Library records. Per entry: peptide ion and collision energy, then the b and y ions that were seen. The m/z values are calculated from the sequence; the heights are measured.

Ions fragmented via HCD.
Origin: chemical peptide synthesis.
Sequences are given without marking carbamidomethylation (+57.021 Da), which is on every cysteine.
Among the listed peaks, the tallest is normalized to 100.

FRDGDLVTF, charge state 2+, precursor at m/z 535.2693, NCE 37
* 166.086:56 [y1]
* 267.134:46 [y2]
* 296.130:2 [b5^2]
* 304.177:4 [b2]
* 419.204:3 [b3]
* 452.730:3 [b8^2]
* 476.225:1 [b4]
* 591.252:100 [b5]
* 704.336:67 [b6]
* 803.405:34 [b7]
* 904.452:6 [b8]

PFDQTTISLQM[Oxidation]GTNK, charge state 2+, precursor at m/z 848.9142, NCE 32
* 147.113:18 [y1]
* 245.128:55 [b2]
* 261.156:20 [y2]
* 360.155:100 [b3]
* 419.225:32 [y4]
* 488.214:46 [b4]
* 504.263:9 [y9^2]
* 566.260:27 [y5]
* 589.262:19 [b5]
* 690.309:15 [b6]
* 694.319:23 [y6]
* 803.393:8 [b7]
* 807.403:14 [y7]
* 894.435:82 [y8]
* 1007.519:34 [y9]
* 1108.567:38 [y10]
* 1209.614:28 [y11]
* 1337.673:7 [y12]
* 1452.700:22 [y13]

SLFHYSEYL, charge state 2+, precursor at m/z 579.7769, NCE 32
* 132.102:92 [y1]
* 201.123:15 [b2]
* 295.165:46 [y2]
* 485.251:75 [b4]
* 648.314:64 [b5]
* 735.346:41 [b6]
* 864.389:100 [b7]
* 958.430:4 [y7]
* 1027.452:25 [b8]

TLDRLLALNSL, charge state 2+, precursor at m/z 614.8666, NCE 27
* 132.102:13 [y1]
* 215.139:8 [b2]
* 219.134:49 [y2]
* 333.177:23 [y3]
* 392.240:10 [b7^2]
* 446.261:9 [y4]
* 448.782:13 [b8^2]
* 486.267:4 [b4]
* 505.803:13 [b9^2]
* 517.298:9 [y5]
* 549.319:30 [b10^2]
* 599.351:6 [b5]
* 712.435:66 [b6]
* 783.472:77 [b7]
* 896.556:100 [b8]
* 1010.599:64 [b9]
* 1014.594:12 [y9]
* 1097.631:12 [b10]

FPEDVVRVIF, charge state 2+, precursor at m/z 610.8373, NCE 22
* 166.086:10 [y1]
* 245.128:12 [b2]
* 279.170:7 [y2]
* 374.171:8 [b3]
* 378.239:2 [y3]
* 422.222:1 [b7^2]
* 471.756:18 [b8^2]
* 488.777:2 [y8^2]
* 489.198:7 [b4]
* 528.298:100 [b9^2]
* 534.340:9 [y4]
* 537.303:86 [y9^2]
* 588.266:9 [b5]
* 633.408:17 [y5]
* 687.335:3 [b6]
* 732.477:7 [y6]
* 843.436:4 [b7]
* 847.504:14 [y7]
* 942.504:17 [b8]
* 976.546:27 [y8]
* 1055.588:10 [b9]
* 1073.599:7 [y9]

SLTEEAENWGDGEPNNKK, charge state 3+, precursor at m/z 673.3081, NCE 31
* 147.113:22 [y1]
* 201.123:83 [b2]
* 275.208:7 [y2]
* 300.677:14 [y5^2]
* 302.171:18 [b3]
* 389.251:8 [y3]
* 479.733:6 [y9^2]
* 503.294:7 [y4]
* 572.773:8 [y10^2]
* 600.346:100 [y5]
* 629.794:19 [y11^2]
* 694.315:14 [y12^2]
* 729.834:29 [y13^2]
* 786.410:42 [y7]
* 794.355:37 [y14^2]
* 858.877:33 [y15^2]
* 901.437:28 [y8]
* 909.400:70 [y16^2]
* 958.459:81 [y9]
* 1144.538:28 [y10]
* 1258.581:17 [y11]

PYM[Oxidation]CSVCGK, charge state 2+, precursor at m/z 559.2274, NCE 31
* 147.113:17 [y1]
* 204.134:43 [y2]
* 261.123:43 [b2]
* 364.165:100 [y3]
* 408.159:25 [b3]
* 429.169:26 [y7^2]
* 463.233:15 [y4]
* 510.701:29 [y8^2]
* 568.189:4 [b4]
* 710.296:52 [y6]
* 754.290:5 [b6]
* 857.331:80 [y7]
* 1020.395:60 [y8]